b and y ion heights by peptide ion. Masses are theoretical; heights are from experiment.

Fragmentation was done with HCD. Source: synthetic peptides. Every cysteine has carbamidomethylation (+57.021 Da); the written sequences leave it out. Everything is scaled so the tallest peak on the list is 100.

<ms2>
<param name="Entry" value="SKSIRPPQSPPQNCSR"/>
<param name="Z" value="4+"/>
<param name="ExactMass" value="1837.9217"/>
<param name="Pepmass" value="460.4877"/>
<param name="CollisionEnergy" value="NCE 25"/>
<masses>175.119 211.594 216.134 262.151 268.616 286.679 298.843 303.166 327.854 360.205 381.172 392.556 416.250 422.182 429.698 435.242 447.761 473.214 473.256 491.277 526.600 536.225 539.804 572.352 588.330 634.296 652.359 664.283 709.381 712.347 761.336 858.389 894.516 981.548</masses>
<heights>1 2 5 9 3 1 2 1 4 3 1 1 1 19 4 2 12 1 2 100 1 58 30 3 12 1 13 7 2 1 4 1 1 2</heights>
<assignment>"y1+" "y3++" "b2+" "y2+" "y4++" "b5++" "b8+++" "b3+" "b9+++" "b10+++" "y6++" "b11+++" "b4+" "y3+" "y7++" "b12+++" "b8++" "y8++" "b13+++" "b9++" "b14+++" "y4+" "b10++" "b5+" "b11++" "y11++" "b12++" "y5+" "b13++" "y12++" "y6+" "y7+" "b8+" "b9+"</assignment>
</ms2>

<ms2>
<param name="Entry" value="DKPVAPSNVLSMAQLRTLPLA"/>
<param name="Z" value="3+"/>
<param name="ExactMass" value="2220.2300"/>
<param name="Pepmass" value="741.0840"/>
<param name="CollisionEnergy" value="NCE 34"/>
<masses>203.139 244.129 300.192 405.211 413.276 454.745 511.287 554.803 670.425 695.372 783.509 809.415 904.988 908.484 911.567 961.530 982.604 1021.568 1053.609 1108.600 1113.645 1200.677 1313.761</masses>
<heights>25 18 100 6 3 18 41 7 18 5 15 28 23 23 19 31 25 7 7 9 11 21 4</heights>
<assignment>"y2+" "b2+" "y3+" "b8++" "y4+" "b9++" "b5+" "b11++" "y6+" "b7+" "y7+" "b8+" "b17++" "b9+" "y8+" "b18++" "y9+" "b10+" "y20++" "b11+" "y10+" "y11+" "y12+"</assignment>
</ms2>

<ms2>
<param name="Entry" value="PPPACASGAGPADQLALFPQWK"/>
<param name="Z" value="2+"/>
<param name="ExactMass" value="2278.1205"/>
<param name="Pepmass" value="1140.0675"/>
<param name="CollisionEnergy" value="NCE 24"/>
<masses>195.113 333.192 363.203 461.251 523.233 558.303 594.270 681.302 705.372 809.361 818.456 866.383 889.493 1043.015 1091.541 1130.636 1149.499 1245.663 1277.558 1390.642 1413.753 1461.679 1470.774 1541.811 1574.763 1598.833 1721.832</masses>
<heights>3 14 5 3 4 100 5 6 29 10 7 4 6 17 37 16 13 4 3 6 3 8 7 3 13 4 23</heights>
<assignment>"b2+" "y2+" "b4+" "y3+" "b5+" "y4+" "b6+" "b7+" "y5+" "b9+" "y6+" "b10+" "y7+" "y20++" "y21++" "y9+" "b13+" "y10+" "b14+" "b15+" "y12+" "b16+" "y13+" "y14+" "b17+" "y15+" "b18+"</assignment>
</ms2>

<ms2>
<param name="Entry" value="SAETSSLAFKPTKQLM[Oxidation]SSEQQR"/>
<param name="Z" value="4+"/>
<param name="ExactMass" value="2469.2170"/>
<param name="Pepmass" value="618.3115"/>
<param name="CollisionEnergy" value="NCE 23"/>
<masses>159.076 175.119 288.119 389.167 431.236 476.199 483.577 497.735 526.275 560.279 560.288 561.764 575.298 598.977 636.672 647.311 665.682 694.693 723.356 724.862 728.376 734.343 747.352 766.042 771.390 788.909 795.069 862.443 881.378 897.962 998.020</masses>
<heights>27 1 7 2 1 1 1 1 1 1 1 1 1 3 2 1 5 15 1 6 46 1 1 9 100 1 6 1 1 2 1</heights>
<assignment>"b2+" "y1+" "b3+" "b4+" "y3+" "b5+" "y12+++" "y8++" "y13+++" "y4+" "b11++" "y9++" "y14+++" "y15+++" "y16+++" "y5+" "y17+++" "y18+++" "b20+++" "y12++" "y19+++" "y6+" "b8+" "b21+++" "y20+++" "y13++" "y21+++" "y14++" "y7+" "y15++" "y17++"</assignment>
</ms2>

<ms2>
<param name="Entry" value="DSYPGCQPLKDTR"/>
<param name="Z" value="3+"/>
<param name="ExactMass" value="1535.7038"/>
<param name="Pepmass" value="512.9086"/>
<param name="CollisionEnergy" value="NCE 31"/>
<masses>175.119 203.066 260.148 276.167 316.690 365.216 366.130 391.194 509.261 519.289 537.772 586.298 632.373 667.830 729.425 857.484 1017.515 1074.536</masses>
<heights>2 5 1 50 1 1 1 31 5 4 16 100 1 7 19 4 1 2</heights>
<assignment>"y1+" "b2+" "y4++" "y2+" "y5++" "y6++" "b3+" "y3+" "y8++" "y4+" "y9++" "y10++" "y5+" "y11++" "y6+" "y7+" "y8+" "y9+"</assignment>
</ms2>

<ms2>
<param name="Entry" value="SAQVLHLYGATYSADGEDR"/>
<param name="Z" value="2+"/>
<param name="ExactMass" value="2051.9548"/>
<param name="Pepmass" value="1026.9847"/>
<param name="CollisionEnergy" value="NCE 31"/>
<masses>159.076 175.119 287.135 290.146 386.203 419.188 476.210 499.287 591.237 636.346 662.274 749.306 749.430 777.845 834.387 883.921 939.929 947.950 969.515 983.469 1013.417 1040.552 1084.454 1141.476 1304.539 1391.695 1417.623 1554.682 1577.759 1667.766 1763.823 1766.834 1878.850</masses>
<heights>4 18 37 12 43 1 57 22 3 55 5 7 47 35 13 8 2 3 5 2 18 7 11 57 100 1 60 49 9 19 1 2 3</heights>
<assignment>"b2+" "y1+" "b3+" "y2+" "b4+" "y3+" "y4+" "b5+" "y5+" "b6+" "y6+" "y7+" "b7+" "y14++" "y15++" "y16++" "b18++" "y17++" "b9+" "y18++" "y9+" "b10+" "y10+" "y11+" "y12+" "b13+" "y13+" "y14+" "b15+" "y15+" "b17+" "y16+" "b18+"</assignment>
</ms2>